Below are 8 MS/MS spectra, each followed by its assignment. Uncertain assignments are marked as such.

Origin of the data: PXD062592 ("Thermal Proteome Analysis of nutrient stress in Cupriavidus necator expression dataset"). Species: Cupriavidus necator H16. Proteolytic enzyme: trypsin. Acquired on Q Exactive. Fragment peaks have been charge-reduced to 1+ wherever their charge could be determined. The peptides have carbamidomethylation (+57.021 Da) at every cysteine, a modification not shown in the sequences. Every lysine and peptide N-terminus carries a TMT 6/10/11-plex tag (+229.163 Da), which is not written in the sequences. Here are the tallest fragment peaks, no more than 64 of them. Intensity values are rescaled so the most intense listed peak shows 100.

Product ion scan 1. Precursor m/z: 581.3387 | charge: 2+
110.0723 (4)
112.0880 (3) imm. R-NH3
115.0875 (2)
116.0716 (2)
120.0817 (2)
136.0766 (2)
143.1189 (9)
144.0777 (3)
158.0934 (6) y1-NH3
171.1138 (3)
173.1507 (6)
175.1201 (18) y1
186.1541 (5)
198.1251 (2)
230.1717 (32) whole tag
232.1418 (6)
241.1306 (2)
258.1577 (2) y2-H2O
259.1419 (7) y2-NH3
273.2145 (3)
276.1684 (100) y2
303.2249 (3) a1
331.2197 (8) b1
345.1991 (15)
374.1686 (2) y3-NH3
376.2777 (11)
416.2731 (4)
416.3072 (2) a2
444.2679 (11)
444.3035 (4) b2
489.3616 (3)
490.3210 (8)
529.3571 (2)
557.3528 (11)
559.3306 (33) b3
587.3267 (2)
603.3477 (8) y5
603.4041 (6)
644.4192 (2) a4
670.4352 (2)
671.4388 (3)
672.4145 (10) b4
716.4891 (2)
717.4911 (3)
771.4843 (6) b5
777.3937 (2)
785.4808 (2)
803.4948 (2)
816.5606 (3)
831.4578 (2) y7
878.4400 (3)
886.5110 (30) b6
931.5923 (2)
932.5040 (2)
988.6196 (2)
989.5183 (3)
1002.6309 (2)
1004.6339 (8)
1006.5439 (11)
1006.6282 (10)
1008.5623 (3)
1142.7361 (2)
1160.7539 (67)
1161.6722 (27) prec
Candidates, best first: {"TLDIVDTR": "probable, 95%"}
Modified residues: only the fixed ones | Error: +2.1 ppm | From protein: Argininosuccinate synthase (argG, Q0JY61) | Protein positions: 409-416

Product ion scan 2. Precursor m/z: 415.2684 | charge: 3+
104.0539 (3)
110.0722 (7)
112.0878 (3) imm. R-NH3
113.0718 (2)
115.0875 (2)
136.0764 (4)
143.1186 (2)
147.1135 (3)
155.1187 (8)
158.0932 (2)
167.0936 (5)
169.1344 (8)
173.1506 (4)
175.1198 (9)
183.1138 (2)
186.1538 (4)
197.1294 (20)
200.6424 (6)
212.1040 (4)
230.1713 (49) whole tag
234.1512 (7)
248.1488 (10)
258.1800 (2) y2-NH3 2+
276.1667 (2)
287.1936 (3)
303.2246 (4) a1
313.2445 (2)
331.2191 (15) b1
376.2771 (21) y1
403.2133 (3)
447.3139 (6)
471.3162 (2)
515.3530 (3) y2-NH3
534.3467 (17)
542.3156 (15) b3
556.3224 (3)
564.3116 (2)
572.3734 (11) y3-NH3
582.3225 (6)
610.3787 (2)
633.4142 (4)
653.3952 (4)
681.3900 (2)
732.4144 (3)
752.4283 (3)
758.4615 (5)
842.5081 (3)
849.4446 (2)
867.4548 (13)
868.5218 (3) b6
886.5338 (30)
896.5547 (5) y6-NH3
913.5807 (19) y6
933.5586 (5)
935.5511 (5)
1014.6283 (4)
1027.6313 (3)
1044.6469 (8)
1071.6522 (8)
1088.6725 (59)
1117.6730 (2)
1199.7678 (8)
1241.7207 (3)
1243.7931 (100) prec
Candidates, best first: {"TPNLGRK": "unlikely, 30%", "something unlisted": "likely, 70%"}

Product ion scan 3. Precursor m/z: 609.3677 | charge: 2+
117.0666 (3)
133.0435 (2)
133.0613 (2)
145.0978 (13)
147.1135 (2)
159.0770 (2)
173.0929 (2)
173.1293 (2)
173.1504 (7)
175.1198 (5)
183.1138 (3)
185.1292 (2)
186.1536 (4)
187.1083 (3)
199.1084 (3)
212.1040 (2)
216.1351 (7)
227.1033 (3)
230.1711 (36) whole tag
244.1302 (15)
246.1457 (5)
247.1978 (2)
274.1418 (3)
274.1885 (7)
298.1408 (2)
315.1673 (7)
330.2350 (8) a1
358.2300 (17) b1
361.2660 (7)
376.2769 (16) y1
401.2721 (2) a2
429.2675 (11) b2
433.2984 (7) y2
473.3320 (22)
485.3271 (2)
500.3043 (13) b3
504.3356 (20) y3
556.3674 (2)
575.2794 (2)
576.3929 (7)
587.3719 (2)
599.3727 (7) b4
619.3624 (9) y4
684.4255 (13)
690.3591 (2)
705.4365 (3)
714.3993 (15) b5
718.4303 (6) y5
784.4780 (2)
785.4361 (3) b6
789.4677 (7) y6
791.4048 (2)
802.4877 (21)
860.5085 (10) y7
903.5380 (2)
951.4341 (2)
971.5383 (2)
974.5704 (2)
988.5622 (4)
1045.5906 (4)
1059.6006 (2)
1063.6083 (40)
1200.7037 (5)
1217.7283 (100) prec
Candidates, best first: {"QAAVDAGK": "confident, 99%"}
Modified residues: only the fixed ones | Error: +2.2 ppm | From protein: DctP family TRAP transporter solute-binding subunit (H16_A1328, Q0KC03) | Protein positions: 266-273

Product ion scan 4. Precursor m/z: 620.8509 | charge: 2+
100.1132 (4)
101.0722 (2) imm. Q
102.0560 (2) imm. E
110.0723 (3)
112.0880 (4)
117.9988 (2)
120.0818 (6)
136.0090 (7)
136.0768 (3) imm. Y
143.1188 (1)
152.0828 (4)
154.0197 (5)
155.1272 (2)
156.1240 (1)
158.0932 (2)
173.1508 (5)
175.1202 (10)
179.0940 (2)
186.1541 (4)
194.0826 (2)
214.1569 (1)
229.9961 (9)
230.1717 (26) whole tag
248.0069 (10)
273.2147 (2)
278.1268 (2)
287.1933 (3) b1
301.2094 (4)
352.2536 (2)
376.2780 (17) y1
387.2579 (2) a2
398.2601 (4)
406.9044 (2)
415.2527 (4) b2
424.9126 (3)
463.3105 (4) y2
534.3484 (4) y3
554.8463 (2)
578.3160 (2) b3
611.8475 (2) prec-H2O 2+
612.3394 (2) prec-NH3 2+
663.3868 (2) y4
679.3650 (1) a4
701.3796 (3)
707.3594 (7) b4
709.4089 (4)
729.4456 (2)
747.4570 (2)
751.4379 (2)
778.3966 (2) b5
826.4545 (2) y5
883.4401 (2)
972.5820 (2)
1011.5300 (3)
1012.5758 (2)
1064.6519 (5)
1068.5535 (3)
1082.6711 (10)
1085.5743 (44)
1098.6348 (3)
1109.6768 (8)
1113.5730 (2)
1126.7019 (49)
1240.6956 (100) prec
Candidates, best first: {"GQYEASK": "probable, 85%", "something unlisted": "unlikely, 15%"}
Modified residues: only the fixed ones | Error: +0.6 ppm | From protein: Glutamate/aspartate import permease protein GltK (H16_A3309, Q0K6J3) | Protein positions: 116-122

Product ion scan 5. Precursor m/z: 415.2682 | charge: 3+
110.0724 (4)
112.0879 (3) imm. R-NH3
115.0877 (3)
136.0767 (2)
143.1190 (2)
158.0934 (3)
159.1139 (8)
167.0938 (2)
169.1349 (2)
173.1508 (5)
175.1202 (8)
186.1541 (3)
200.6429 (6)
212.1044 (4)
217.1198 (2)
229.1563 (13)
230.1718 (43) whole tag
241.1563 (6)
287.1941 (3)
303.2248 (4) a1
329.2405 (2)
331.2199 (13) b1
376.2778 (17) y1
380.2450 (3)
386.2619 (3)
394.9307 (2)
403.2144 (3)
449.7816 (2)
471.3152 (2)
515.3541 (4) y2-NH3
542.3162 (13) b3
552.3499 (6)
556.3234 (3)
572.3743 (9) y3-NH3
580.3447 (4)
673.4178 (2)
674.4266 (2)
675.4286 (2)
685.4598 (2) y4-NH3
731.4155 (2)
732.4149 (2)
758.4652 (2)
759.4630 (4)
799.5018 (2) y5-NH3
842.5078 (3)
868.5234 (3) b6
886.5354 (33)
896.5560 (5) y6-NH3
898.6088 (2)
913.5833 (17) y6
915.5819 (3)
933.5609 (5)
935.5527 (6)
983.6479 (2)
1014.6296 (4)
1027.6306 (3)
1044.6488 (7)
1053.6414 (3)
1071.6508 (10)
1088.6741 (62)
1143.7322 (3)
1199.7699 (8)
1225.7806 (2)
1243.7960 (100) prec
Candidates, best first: {"TPNLGRK": "unlikely, 30%", "something unlisted": "likely, 70%"}

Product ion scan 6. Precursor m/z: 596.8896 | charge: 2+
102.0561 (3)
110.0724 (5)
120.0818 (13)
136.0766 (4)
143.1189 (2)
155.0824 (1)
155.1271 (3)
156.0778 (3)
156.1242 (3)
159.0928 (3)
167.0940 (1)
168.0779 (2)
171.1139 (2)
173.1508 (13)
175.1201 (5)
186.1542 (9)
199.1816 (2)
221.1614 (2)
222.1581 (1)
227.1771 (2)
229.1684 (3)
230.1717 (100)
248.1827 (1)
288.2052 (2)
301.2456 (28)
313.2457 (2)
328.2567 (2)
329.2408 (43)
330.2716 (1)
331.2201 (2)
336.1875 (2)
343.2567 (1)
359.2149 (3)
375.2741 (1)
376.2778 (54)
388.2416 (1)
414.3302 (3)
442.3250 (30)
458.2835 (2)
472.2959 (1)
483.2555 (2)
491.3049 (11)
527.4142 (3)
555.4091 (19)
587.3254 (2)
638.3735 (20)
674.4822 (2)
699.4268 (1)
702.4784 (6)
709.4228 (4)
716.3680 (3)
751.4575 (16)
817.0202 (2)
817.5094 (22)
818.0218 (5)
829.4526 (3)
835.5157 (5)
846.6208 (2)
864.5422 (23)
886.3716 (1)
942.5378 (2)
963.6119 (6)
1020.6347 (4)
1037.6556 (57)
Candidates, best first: none found

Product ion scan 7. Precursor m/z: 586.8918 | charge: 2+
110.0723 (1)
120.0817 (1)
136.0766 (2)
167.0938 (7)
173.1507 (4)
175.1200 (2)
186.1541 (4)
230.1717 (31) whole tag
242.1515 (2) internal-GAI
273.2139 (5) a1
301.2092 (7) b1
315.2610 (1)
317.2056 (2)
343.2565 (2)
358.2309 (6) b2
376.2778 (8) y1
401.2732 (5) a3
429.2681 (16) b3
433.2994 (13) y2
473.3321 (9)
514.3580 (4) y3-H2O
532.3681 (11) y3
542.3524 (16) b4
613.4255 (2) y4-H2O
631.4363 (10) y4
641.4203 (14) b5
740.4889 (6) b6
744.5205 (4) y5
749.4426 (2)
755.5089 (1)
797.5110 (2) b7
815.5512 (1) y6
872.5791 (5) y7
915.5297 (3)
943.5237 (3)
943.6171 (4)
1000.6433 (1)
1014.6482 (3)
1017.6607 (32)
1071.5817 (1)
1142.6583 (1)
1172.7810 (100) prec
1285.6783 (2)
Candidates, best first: {"AGAIVVGK": "confident, 98%"}
Modified residues: only the fixed ones | Error: -0.3 ppm

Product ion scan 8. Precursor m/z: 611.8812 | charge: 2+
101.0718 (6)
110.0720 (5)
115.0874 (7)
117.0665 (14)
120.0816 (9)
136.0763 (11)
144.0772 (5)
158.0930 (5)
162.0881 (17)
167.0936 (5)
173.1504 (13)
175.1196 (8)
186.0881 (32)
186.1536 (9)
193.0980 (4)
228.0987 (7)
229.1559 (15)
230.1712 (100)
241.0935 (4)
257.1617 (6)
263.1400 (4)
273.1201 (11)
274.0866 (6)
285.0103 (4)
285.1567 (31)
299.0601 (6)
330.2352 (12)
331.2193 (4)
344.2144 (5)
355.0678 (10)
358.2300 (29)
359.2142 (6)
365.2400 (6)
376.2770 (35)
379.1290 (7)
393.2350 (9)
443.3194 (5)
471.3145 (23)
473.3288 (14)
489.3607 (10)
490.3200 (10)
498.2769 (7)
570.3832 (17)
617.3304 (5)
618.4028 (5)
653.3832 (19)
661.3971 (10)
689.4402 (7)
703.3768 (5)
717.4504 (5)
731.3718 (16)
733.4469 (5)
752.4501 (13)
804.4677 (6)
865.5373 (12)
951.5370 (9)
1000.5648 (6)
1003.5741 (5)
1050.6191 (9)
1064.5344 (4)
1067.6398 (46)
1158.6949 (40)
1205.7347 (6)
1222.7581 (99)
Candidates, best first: no confident match